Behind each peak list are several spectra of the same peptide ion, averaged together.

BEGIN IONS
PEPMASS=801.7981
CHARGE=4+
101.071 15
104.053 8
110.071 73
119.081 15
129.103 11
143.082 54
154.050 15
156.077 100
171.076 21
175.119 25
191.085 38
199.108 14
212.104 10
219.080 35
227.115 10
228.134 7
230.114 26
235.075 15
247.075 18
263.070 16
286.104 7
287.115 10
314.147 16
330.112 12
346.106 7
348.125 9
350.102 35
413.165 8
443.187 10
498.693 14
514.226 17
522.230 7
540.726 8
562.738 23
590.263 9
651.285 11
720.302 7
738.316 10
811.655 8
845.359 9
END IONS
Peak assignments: [(101.071, "Q immonium"), (104.053, "M immonium"), (110.071, "H immonium"), (156.077, "y1"), (171.076, "b2-64"), (191.085, "internal MS-28"), (212.104, "internal TQ-18"), (219.080, "internal MS"), (227.115, "y2"), (230.114, "internal TQ"), (235.075, "b2"), (247.075, "internal DM"), (263.070, "internal M[+15.9949]D"), (286.104, "b3-64"), (314.147, "y3"), (330.112, "internal DMT-18"), (348.125, "internal DMT"), (350.102, "b3"), (413.165, "internal PEGE"), (443.187, "y4"), (514.226, "y5"), (651.285, "y6"), (720.302, "y7-18"), (738.316, "y7")]
Interpretation: SM[+15.9949]DMTQPEGEHSAHEGM[+15.9949]EGM[+15.9949]DMSHAESAH (doubtful, 20%); else SM[+15.9949]DMTQPEGEHSAHEGMEGM[+15.9949]DM[+15.9949]SHAESAH (doubtful, 15%); else SM[+15.9949]DM[+15.9949]TQPEGEHSAHEGMEGM[+15.9949]DMSHAESAH (doubtful, 15%); else SM[+15.9949]DMTQPEGEHSAHEGM[+15.9949]EGMDM[+15.9949]SHAESAH (doubtful, 10%)
The fragments leave the site open.

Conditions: Species: Escherichia coli. Fragmented using HCD.